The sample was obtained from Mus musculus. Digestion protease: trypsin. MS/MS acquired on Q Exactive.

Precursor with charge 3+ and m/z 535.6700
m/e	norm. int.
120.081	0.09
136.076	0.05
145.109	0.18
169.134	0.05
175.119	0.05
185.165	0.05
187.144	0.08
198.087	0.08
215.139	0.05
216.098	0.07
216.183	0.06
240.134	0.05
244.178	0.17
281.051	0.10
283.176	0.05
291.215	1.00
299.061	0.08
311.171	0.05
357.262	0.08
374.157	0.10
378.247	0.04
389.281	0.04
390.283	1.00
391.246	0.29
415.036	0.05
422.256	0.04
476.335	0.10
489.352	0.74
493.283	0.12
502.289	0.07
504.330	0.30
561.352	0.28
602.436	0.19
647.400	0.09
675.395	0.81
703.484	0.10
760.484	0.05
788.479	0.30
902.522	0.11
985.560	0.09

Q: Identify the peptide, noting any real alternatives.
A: [iTRAQ4plex]-VFIGNLNTLVVK[iTRAQ4plex] [0.99]

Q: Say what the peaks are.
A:
* 291.215 = y1
* 390.283 = y2
* 675.395 = b5
* 489.352 = y3
* 504.330 = b3
* 788.479 = b6
* 391.246 = b2
* 561.352 = b4
* 602.436 = y4
* 145.109 = cleaved tag
* 244.178 = b1
* 902.522 = b7
* 476.335 = a3
* 703.484 = y5
* 120.081 = immonium F
* 647.400 = a5
* 985.560 = b8-H2O
* 198.087 = NT-H2O internal
* 187.144 = TL-CO internal
* 216.098 = NT internal
* 216.183 = a1
* 760.484 = a6
* 215.139 = TL internal

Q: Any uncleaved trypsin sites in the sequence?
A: Missed cleavages: none.